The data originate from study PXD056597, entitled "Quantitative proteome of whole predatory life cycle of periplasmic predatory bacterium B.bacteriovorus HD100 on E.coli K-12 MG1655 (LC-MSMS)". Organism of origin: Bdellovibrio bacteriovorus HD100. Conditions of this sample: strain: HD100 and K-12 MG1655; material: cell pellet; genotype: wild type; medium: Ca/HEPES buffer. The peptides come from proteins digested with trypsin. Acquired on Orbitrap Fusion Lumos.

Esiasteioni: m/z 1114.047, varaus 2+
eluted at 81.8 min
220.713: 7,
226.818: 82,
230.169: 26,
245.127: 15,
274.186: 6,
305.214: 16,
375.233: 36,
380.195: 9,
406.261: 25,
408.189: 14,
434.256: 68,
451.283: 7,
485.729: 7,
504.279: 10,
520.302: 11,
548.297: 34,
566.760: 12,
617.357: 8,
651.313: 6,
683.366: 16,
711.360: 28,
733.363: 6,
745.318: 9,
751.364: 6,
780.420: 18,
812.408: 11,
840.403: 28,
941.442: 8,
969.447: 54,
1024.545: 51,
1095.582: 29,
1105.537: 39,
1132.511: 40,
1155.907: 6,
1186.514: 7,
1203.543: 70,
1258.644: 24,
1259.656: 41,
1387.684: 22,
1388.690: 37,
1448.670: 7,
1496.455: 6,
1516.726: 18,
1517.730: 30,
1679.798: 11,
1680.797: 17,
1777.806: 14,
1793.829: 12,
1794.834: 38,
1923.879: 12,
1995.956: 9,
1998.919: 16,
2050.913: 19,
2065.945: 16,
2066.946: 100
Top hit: (+304.21)-ENYEEYAPFYLETVR (confidence 99%)
Modified residues: a TMTpro tag on the N-terminus
Explained intensity: 61%
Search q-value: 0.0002
Species: Bdellovibrio bacteriovorus
Matched peaks: 245.127 (int PF) | 274.186 (y2) | 305.214 (tag ion) | 375.233 (y3) | 406.261 (a1) | 408.189 (int PFY) | 434.256 (b1) | 504.279 (y4) | 520.302 (a2) | 548.297 (b2) | 617.357 (y5) | 683.366 (a3) | 711.360 (b3) | 751.364 (int PFYLET) | 780.420 (y6) | 812.408 (a4) | 840.403 (b4) | 969.447 (b5) | 1024.545 (y8) | 1095.582 (y9) | 1105.537 (precursor-17^2+) | 1132.511 (b6) | 1186.514 (b7-17) | 1203.543 (b7) | 1258.644 (y10) | 1387.684 (y11) | 1516.726 (y12) | 1517.730 (y12 M+1) | 1679.798 (y13) | 1680.797 (y13 M+1) | 1793.829 (y14)